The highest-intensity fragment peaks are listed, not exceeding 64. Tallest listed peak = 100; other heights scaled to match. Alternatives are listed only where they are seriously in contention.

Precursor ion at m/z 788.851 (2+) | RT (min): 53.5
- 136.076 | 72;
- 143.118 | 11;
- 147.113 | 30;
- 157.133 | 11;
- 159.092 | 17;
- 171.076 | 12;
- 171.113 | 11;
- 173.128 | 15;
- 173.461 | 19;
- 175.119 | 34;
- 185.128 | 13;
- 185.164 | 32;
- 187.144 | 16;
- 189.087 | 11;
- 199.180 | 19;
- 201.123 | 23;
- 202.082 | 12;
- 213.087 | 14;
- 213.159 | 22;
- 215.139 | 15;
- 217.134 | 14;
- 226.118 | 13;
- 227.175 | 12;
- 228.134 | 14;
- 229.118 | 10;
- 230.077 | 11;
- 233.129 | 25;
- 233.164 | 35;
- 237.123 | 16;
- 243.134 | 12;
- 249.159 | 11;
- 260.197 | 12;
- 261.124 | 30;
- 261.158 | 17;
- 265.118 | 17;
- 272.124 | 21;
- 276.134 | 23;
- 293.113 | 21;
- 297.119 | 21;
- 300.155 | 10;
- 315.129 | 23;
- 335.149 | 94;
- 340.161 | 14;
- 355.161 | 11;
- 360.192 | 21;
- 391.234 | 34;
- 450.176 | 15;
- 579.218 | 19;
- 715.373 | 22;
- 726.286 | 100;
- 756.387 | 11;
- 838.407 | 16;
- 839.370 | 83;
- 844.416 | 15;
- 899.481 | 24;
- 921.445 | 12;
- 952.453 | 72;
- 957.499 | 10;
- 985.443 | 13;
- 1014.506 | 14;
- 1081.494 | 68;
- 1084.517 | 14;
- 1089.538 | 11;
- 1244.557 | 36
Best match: GSSTYELIFEDC(+57.02)R
Match confidence: almost certain
Formula: C67H101N17O25S
Calculated mass: 1575.6875 Da
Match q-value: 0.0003
Precursor neutral mass: 1575.687 Da
Stretches of unproven order: G1-T4
Fragment matches:
- 136.076 | 72 (Imm-Y);
- 143.118 | 11 (?);
- 147.113 | 30 (?);
- 157.133 | 11 (?);
- 159.092 | 17 (?);
- 171.076 | 12 (int(ST-H2O));
- 171.113 | 11 (?);
- 173.128 | 15 (?);
- 173.461 | 19 (?);
- 175.119 | 34 (y1);
- 185.128 | 13 (?);
- 185.164 | 32 (?);
- 187.144 | 16 (?);
- 189.087 | 11 (int(ST));
- 199.180 | 19 (int(LI-CO));
- 201.123 | 23 (?);
- 202.082 | 12 (?);
- 213.087 | 14 (?);
- 213.159 | 22 (?);
- 215.139 | 15 (int(EL-CO));
- 217.134 | 14 (?);
- 226.118 | 13 (?);
- 227.175 | 12 (int(LI));
- 228.134 | 14 (?);
- 229.118 | 10 (?);
- 230.077 | 11 (?);
- 233.129 | 25 (?);
- 233.164 | 35 (int(IF-CO));
- 237.123 | 16 (int(TY-CO));
- 243.134 | 12 (int(EL));
- 249.159 | 11 (?);
- 260.197 | 12 (?);
- 261.124 | 30 (?);
- 261.158 | 17 (int(IF));
- 265.118 | 17 (int(TY));
- 272.124 | 21 (?);
- 276.134 | 23 (?);
- 293.113 | 21 (int(YE));
- 297.119 | 21 (?);
- 300.155 | 10 (?);
- 315.129 | 23 (b4-H2O);
- 335.149 | 94 (y2);
- 340.161 | 14 (?);
- 355.161 | 11 (?);
- 360.192 | 21 (?);
- 391.234 | 34 (?);
- 450.176 | 15 (y3);
- 579.218 | 19 (y4);
- 715.373 | 22 (?);
- 726.286 | 100 (y5);
- 756.387 | 11 (?);
- 838.407 | 16 (?);
- 839.370 | 83 (y6);
- 844.416 | 15 (?);
- 899.481 | 24 (?);
- 921.445 | 12 (?);
- 952.453 | 72 (y7);
- 957.499 | 10 (?);
- 985.443 | 13 (?);
- 1014.506 | 14 (?);
- 1081.494 | 68 (y8);
- 1084.517 | 14 (?);
- 1089.538 | 11 (?);
- 1244.557 | 36 (y9)

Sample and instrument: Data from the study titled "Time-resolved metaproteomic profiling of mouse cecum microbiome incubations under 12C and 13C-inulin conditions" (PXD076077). Mouse cecal microbial communities were incubated anaerobically in diluted medium with inulin, either unlabeled or uniformly 13C-labeled, to trace substrate assimilation into proteins by proteomic stable isotope probing. Samples were taken over a 24-hour time course (0–24 h) with biological replicates and analysed by label-free metaproteomics. Proteins were cut into peptides with trypsin. How were the spectra acquired? On Orbitrap Fusion, using HCD.